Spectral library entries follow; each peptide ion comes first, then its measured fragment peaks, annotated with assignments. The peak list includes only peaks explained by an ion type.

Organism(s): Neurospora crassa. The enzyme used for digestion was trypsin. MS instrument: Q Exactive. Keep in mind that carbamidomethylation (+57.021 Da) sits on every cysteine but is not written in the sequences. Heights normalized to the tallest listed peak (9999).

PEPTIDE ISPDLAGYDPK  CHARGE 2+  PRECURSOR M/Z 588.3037
```text
    129.103:3042 "y1-H2O"
    130.087:676 "y1-NH3"
    136.076:1526 "imm. Y"
    147.113:1788 "y1"
    173.129:1826 "a2"
    201.124:1319 "b2"
    226.155:1892 "y2-H2O"
    244.166:9999 "y2"
    298.175:306 "b3"
    300.119:640 "int SPD"
    300.155:327 "int DLA"
    326.172:2253 "int PDL"
    336.120:291 "int GYD"
    359.194:298 "y3"
    397.209:774 "int PDLA"
    407.155:707 "int AGYD"
    413.202:287 "b4"
    579.278:1126 "y5"
    650.317:1257 "y6"
    763.399:788 "y7"
    878.429:973 "y8"
    975.473:430 "y9"
```
Conf.: 99%

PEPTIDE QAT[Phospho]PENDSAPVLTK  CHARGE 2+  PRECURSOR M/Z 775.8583
```text
    101.071:2541 "a1"
    102.055:2814 "imm. E"
    129.103:9999 "y1-H2O"
    130.087:2539 "y1-NH3"
    147.113:4192 "y1"
    172.108:1833 "a2"
    183.077:3385 "b2-NH3"
    200.104:1750 "b2"
    230.150:1836 "y2-H2O"
    248.160:5956 "y2"
    283.140:3217 "b3-H3PO4"
    361.246:2809 "y3"
    381.117:2861 "b3"
    557.367:6160 "y5"
    715.435:1793 "y7"
    944.508:3014 "y9"
    1170.596:1875 "y11"
```
Conf.: 99%